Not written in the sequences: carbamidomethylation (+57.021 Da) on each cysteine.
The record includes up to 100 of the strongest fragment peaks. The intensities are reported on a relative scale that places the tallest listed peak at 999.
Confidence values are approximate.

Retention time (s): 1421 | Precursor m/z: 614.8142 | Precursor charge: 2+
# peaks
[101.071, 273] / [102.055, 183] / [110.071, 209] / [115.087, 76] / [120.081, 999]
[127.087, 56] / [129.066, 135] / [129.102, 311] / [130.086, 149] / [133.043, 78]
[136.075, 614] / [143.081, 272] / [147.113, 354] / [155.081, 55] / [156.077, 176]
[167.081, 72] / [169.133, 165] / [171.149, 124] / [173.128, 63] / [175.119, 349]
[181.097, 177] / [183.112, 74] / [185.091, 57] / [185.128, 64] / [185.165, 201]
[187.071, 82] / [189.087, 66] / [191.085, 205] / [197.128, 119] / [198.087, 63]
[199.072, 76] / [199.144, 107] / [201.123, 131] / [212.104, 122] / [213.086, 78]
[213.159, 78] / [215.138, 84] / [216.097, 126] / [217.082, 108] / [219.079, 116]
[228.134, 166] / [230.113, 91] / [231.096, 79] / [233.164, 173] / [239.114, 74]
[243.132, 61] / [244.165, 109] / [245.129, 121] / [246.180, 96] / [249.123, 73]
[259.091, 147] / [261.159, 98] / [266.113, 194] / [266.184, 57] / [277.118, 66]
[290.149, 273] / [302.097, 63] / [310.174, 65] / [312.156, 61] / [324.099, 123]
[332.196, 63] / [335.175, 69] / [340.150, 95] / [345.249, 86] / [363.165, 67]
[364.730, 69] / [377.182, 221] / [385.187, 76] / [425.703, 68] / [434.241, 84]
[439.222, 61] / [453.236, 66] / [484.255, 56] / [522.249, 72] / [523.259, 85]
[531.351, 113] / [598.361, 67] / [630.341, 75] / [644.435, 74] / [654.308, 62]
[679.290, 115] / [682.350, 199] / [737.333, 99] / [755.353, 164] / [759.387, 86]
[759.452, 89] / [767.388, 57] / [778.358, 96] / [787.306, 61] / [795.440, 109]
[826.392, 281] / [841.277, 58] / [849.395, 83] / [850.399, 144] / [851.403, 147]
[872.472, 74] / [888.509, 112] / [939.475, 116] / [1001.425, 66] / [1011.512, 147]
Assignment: AAFLATSQEYK, probability 0.99
Theoretical neutral mass: 1227.6136 Da
Precursor mass error: +0.2 ppm
Explained intensity: 33%
Bonds covered: 8 of 10
Specificity: one end was not made by the enzyme
Interpreted peaks:
101.07  Imm-Q
102.06  Imm-E
115.09  a2
120.08  Imm-F
129.10  y1-18
130.09  y1-17
136.08  Imm-Y
143.08  b2
147.11  y1
290.15  b3
310.17  y2
332.20  int(AFL)
439.22  y3
654.31  y5
755.35  y6
826.39  y7
939.48  y8

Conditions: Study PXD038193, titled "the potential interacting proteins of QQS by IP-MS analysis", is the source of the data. Sample source (organism): Arabidopsis thaliana. The sample: material: anthers; time: flower stage 12-15; genotype: QQS overexpression (35S:QQS-GFP); extract: anti-GFP immunoprecipitation. Digestion protease: trypsin. Instrument used: LTQ. Fragmentation used: HCD.